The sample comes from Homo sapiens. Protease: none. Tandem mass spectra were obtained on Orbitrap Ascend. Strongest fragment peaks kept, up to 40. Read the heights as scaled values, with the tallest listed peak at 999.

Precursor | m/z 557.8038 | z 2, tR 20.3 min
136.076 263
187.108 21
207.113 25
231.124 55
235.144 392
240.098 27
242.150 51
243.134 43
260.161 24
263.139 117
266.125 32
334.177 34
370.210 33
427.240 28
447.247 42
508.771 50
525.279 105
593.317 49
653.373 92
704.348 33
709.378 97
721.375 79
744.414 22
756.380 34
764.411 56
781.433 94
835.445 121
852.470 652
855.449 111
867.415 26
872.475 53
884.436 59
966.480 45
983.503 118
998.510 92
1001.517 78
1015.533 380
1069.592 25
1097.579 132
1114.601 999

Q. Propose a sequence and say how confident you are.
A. VYAQKHQQL
Reliability: 0.99

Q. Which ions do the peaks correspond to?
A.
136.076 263 immonium Y
187.108 21 ?
207.113 25 ?
231.124 55 ?
235.144 392 a2+
240.098 27 ?
242.150 51 y2-H2O+
243.134 43 y2-NH3+
260.161 24 y2+
263.139 117 b2+
266.125 32 internal HQ
334.177 34 b3+
370.210 33 y3-H2O+
427.240 28 ?
447.247 42 ?
508.771 50 ?
525.279 105 y4+
593.317 49 ?
653.373 92 y5+
704.348 33 ?
709.378 97 b6-H2O+
721.375 79 ?
744.414 22 ?
756.380 34 ?
764.411 56 y6-NH3+
781.433 94 y6+
835.445 121 y7-NH3+
852.470 652 y7+
855.449 111 b7+
867.415 26 ?
872.475 53 ?
884.436 59 ?
966.480 45 b8-NH3+
983.503 118 b8+
998.510 92 y8-NH3+
1001.517 78 ?
1015.533 380 y8+
1069.592 25 ?
1097.579 132 ?
1114.601 999 precursor+

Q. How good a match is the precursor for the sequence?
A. Against the calculated m/z of 557.8038, the error is 0.0 ppm.

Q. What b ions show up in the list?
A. b2, b3, b7 and b8.

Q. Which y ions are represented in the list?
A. y2, y4, y5, y6, y7 and y8.

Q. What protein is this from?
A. E3 ubiquitin-protein ligase TRIM33 (TRIM33, Q9UPN9), residues 523 to 531.